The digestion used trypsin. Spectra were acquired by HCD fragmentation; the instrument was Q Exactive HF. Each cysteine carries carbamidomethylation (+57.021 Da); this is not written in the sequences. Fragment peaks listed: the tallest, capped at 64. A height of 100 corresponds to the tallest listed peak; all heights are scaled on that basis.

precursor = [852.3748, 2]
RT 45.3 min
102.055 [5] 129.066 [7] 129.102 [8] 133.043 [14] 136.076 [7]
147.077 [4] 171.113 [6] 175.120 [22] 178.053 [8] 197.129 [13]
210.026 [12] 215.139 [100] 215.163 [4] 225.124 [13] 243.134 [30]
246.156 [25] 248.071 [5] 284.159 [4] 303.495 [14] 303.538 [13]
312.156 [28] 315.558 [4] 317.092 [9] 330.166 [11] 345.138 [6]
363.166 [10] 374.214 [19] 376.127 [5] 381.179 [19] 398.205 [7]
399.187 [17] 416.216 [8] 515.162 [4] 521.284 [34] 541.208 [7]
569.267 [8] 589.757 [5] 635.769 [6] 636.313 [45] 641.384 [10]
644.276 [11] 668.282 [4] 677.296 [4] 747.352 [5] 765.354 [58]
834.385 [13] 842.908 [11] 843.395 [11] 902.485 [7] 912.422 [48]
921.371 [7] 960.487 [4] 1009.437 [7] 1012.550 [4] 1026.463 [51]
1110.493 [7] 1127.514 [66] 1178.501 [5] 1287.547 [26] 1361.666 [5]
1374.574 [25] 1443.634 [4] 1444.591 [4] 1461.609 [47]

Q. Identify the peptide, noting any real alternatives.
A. EISSCTNFEDFQAR
Estimated confidence: 99%

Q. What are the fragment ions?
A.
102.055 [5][a1] 129.066 [7][unassigned] 129.102 [8][unassigned] 133.043 [14][C(cam) immonium] 136.076 [7][unassigned]
147.077 [4][unassigned] 171.113 [6][unassigned] 175.120 [22][y1] 178.053 [8][unassigned] 197.129 [13][unassigned]
210.026 [12][unassigned] 215.139 [100][a2] 215.163 [4][unassigned] 225.124 [13][b2-H2O] 243.134 [30][b2]
246.156 [25][y2] 248.071 [5][int SC] 284.159 [4][unassigned] 303.495 [14][unassigned] 303.538 [13][unassigned]
312.156 [28][b3-H2O] 315.558 [4][unassigned] 317.092 [9][unassigned] 330.166 [11][b3] 345.138 [6][unassigned]
363.166 [10][int TNF] 374.214 [19][y3] 376.127 [5][int CTN] 381.179 [19][unassigned] 398.205 [7][unassigned]
399.187 [17][b4-H2O] 416.216 [8][unassigned] 515.162 [4][unassigned] 521.284 [34][y4] 541.208 [7][unassigned]
569.267 [8][unassigned] 589.757 [5][unassigned] 635.769 [6][y10-NH3++] 636.313 [45][y5] 641.384 [10][unassigned]
644.276 [11][y10++] 668.282 [4][unassigned] 677.296 [4][unassigned] 747.352 [5][unassigned] 765.354 [58][y6]
834.385 [13][unassigned] 842.908 [11][unassigned] 843.395 [11][unassigned] 902.485 [7][unassigned] 912.422 [48][y7]
921.371 [7][b8-H2O] 960.487 [4][unassigned] 1009.437 [7][y8-NH3] 1012.550 [4][unassigned] 1026.463 [51][y8]
1110.493 [7][y9-NH3] 1127.514 [66][y9] 1178.501 [5][unassigned] 1287.547 [26][y10] 1361.666 [5][unassigned]
1374.574 [25][y11] 1443.634 [4][unassigned] 1444.591 [4][y12-NH3] 1461.609 [47][y12]

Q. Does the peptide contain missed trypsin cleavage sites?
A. The peptide contains none.

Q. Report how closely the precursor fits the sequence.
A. The mass error is +5.5 ppm, as the calculated m/z is 852.3701.

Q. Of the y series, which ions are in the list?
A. y1, y2, y3, y4, y5, y6, y7, y8, y9, y10, y11 and y12.